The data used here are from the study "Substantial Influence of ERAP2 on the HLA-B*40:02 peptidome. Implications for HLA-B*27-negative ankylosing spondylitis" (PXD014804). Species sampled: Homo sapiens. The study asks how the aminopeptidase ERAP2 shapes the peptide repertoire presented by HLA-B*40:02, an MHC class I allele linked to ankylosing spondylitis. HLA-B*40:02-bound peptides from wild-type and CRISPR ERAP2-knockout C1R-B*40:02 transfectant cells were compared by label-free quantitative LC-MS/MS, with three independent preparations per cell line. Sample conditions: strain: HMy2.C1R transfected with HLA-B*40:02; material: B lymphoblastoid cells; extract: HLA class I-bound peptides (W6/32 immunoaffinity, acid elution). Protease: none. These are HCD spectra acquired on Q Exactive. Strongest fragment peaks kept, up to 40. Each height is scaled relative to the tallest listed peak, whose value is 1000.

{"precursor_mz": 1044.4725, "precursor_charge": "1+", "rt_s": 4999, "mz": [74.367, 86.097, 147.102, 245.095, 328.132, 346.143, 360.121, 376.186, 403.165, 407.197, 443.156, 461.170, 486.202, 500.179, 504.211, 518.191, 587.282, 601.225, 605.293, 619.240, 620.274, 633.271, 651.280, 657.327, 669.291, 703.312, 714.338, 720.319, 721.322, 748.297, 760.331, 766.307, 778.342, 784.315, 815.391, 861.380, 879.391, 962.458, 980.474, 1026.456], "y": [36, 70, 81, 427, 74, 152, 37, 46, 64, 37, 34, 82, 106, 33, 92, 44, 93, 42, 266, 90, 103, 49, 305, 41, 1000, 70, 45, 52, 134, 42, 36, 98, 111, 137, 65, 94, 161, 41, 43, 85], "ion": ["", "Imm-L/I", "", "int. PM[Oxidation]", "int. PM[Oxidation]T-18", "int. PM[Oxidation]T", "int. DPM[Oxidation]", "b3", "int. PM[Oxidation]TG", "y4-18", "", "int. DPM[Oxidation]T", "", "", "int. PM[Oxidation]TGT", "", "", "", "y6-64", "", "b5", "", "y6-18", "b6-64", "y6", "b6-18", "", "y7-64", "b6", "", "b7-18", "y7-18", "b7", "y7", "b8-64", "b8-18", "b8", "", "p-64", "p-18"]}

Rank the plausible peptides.
LFDPM[Oxidation]TGTF
Posterior probability: 99%
Close rivals: none

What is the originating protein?
General transcription factor IIE subunit 1 (GTF2E1, P29083), residues 144 to 152.

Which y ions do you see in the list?
y6 and y7.

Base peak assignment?
m/z 669.291 represents y6, namely the last 6 residues (PMTGTF), charge 1+.

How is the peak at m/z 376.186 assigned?
The peak at m/z 376.186 is the ion b3, which here means the first 3 residues (LFD), charge 1+.